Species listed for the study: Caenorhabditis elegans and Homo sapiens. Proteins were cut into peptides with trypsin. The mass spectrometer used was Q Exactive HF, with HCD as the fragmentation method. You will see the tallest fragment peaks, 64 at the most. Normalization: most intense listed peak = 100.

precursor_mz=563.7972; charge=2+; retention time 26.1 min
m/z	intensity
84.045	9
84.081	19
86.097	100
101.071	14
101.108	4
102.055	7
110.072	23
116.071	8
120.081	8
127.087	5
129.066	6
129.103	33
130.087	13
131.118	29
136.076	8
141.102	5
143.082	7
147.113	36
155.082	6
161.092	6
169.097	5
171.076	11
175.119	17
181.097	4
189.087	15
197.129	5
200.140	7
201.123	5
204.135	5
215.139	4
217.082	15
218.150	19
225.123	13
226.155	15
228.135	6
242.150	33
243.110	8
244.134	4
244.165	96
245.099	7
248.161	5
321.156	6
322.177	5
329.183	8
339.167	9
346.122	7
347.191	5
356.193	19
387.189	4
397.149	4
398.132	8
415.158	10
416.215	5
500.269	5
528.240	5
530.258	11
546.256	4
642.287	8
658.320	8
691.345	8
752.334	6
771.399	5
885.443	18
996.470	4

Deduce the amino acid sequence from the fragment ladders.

Precursor record: m/z 563.7972 | charge 2+ | neutral mass 1125.580 Da.

y-ion ladder, read starting at the C-terminus, from H2O plus a proton (19.018):
y1 147.113: +128.095 = K
y2 244.165: +97.052 = P
y4 416.215: +172.050 = a gap that fits D + G (order open)
y5 530.258: +114.043 = N
y6 658.320: +128.062 = Q
y7 771.399: +113.079 = L/I
y8 885.443: +114.044 = N
Spacing between the final y ion and MH+: 241.14 = a gap that fits L/I + Q (order open)

The b series goes from the N-terminus, and its starting value is a proton (1.007):
b2 242.150: +241.143 = a gap that fits L/I + Q (order open)
b3 356.193: +114.043 = N

Result: [241.143 Da]NLQN[172.050 Da]PK, incomplete where a mass is shown. L is written for L/I.

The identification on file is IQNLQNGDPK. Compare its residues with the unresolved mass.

IQ accounts for the 241.143 gap (calc. 241.143).
GD accounts for the 172.050 gap (calc. 172.048).
The peptide's calculated mass is 1125.578 Da.

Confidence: 0.99
Peak assignments: 84.045 = imm Q-NH3, 84.081 = imm K-NH3, 86.097 = imm L/I, 101.071 = imm Q, 101.108 = imm K, 129.103 = y1-H2O, 130.087 = y1-NH3, 147.113 = y1, 200.140 = int(NL-CO), 225.123 = b2-NH3, 226.155 = y2-H2O, 228.135 = int(NL), 242.150 = b2, 243.110 = int(QN), 244.165 = y2, 339.167 = b3-NH3, 356.193 = b3, 415.158 = int(QNGD), 416.215 = y4, 530.258 = y5, 658.320 = y6, 771.399 = y7, 885.443 = y8, 996.470 = y9-NH3